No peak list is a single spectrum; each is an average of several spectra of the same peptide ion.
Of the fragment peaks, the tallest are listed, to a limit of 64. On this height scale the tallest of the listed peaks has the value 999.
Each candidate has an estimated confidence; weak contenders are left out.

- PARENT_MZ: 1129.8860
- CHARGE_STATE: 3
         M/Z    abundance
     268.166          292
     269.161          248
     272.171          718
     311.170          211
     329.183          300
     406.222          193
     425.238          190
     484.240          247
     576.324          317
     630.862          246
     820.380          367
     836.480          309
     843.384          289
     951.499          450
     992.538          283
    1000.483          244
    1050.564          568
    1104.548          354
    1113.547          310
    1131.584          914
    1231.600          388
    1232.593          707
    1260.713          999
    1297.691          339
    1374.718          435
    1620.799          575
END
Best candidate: QTVIEGGNHAFTGFEDYFNPIVDFLGLHHL
Chance of being right: 0.90
Lower-ranked matches: none found
PTMs: none | Formula: C158H223N39O45 | Monoisotopic mass: 3386.6360 Da | Bonds covered: 8 of 29 | From protein: Esterase YqiA (yqiA, P0A8Z7) | Location: 164-193 | Taxon: Escherichia coli | Residues whose order the peaks leave open: Q1-V3, I4-N19, P20-I21, F24-L25, G26-L27, H29-L30
Annotated peaks: y2 = 269.161, y3 = 406.222, y5 = 576.324, y7 = 836.480, y8 = 951.499, y9 = 1050.564, y11 = 1260.713, y11++ = 630.862, b3 = 329.183, b3-H2O = 311.170, b4-NH3 = 425.238, b16-H2O++ = 843.384

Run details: The origin of the sample is Escherichia coli. Fragmentation used: HCD.